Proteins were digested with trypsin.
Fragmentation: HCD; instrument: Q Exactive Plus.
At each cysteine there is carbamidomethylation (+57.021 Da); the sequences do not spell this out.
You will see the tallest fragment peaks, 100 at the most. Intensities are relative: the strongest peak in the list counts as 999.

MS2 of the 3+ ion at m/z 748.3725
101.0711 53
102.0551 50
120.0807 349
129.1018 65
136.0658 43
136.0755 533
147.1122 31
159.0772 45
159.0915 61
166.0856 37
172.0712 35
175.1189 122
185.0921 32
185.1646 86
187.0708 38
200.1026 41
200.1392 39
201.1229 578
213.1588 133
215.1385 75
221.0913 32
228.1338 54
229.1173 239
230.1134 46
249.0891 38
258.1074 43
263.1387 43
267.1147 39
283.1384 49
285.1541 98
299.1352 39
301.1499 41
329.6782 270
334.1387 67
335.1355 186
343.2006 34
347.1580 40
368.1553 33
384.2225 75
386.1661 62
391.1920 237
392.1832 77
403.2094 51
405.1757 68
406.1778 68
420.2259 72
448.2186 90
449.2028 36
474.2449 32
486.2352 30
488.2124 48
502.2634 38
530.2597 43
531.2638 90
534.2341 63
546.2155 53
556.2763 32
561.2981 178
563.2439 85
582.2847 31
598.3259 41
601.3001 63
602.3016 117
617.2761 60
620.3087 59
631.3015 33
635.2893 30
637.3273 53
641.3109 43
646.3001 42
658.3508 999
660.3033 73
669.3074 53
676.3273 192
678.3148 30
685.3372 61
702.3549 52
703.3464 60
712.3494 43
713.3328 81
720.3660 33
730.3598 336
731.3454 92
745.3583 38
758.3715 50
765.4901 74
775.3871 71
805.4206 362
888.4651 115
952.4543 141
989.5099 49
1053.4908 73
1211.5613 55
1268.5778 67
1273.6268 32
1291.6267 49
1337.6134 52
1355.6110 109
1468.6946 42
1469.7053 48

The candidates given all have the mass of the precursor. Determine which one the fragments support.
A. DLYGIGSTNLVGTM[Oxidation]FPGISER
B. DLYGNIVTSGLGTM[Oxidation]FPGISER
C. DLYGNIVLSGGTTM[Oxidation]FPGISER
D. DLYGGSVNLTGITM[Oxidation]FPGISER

Best fit: C
Matched b and y ions: 12 for A, 16 for B, 21 for C and 12 for D.

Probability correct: 99%
Assigned peaks:
175.1189 y1
391.1920 y3
561.2981 y5
658.3508 y6
329.6782 y6 2+
805.4206 y7
403.2094 y7 2+
952.4543 y8
1053.4908 y9
1211.5613 y11
1268.5778 y12
1355.6110 y13
678.3148 y13 2+
1468.6946 y14
229.1173 b2
392.1832 b3
449.2028 b4
563.2439 b5
676.3273 b6
775.3871 b7
888.4651 b8
1291.6267 y13-CH4SO
1337.6134 y13-H2O
669.3074 y13-H2O 2+
546.2155 b5-NH3
758.3715 b7-NH3
1273.6268 b13-H2O
201.1229 a2
159.0772 int. GT
172.0712 int. GN
185.1646 int. IV-CO
200.1392 int. NI-CO
213.1588 int. IV
221.0913 int. YG
228.1338 int. NI
249.0891 int. TM[Oxidation]
285.1541 int. GNI
335.1355 int. YGN
384.2225 int. GNIV
448.2186 int. LYGN
102.0551 imm(E)
120.0807 imm(F)
136.0755 imm(Y)
1469.7053 y14 isotope